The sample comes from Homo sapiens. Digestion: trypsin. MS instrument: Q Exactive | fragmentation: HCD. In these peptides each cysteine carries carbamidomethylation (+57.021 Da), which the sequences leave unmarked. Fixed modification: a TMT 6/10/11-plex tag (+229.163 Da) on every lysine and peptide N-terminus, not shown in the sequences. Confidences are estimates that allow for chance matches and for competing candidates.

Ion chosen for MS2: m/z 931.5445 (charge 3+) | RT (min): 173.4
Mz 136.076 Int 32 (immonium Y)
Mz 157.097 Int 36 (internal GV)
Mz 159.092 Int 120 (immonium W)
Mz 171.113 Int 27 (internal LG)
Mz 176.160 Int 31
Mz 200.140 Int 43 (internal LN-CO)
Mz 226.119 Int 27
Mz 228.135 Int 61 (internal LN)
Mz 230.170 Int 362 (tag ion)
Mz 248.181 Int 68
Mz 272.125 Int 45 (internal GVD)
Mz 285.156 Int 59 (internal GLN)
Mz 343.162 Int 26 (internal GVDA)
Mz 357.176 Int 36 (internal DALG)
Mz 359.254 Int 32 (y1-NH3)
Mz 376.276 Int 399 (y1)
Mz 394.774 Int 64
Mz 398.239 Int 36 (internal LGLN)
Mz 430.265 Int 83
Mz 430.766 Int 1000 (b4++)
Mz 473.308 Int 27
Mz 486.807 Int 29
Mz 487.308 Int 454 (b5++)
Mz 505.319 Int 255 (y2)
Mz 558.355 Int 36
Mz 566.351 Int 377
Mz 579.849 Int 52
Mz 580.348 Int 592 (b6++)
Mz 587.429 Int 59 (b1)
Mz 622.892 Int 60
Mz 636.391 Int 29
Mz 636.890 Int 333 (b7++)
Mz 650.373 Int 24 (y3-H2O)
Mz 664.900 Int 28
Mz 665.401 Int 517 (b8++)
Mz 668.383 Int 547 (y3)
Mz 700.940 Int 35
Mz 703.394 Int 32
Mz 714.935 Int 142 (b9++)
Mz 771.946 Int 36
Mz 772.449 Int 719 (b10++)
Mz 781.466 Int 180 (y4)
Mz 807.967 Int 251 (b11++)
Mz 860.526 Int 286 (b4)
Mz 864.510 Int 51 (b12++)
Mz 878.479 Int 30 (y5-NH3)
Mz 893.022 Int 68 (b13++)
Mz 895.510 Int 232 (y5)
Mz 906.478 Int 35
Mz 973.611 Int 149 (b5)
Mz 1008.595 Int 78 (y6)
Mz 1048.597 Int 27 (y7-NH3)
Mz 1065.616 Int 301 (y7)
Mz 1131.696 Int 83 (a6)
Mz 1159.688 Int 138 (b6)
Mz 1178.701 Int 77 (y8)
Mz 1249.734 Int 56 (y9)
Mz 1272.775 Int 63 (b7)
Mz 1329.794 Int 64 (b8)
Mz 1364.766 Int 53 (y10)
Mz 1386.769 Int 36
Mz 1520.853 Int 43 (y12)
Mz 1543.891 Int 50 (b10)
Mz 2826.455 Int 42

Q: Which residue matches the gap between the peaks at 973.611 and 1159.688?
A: The interval measures 186.077 and matches tryptophan (W), residue mass 186.079.

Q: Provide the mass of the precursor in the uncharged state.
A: 2791.612 Da, the result of (m/z minus 1.00728) times 3.

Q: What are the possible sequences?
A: KGTDLWLGVDALGLNIYEK 0.99

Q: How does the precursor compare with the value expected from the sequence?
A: The error is +0.9 ppm, given a calculated m/z of 931.5437.

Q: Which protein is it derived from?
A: Ezrin (EZR, P15311), residues 212 to 230.

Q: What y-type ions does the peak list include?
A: y1, y2, y3, y4, y5, y6, y7, y8, y9, y10 and y12.

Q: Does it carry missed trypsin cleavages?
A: Yes, 1: after K1.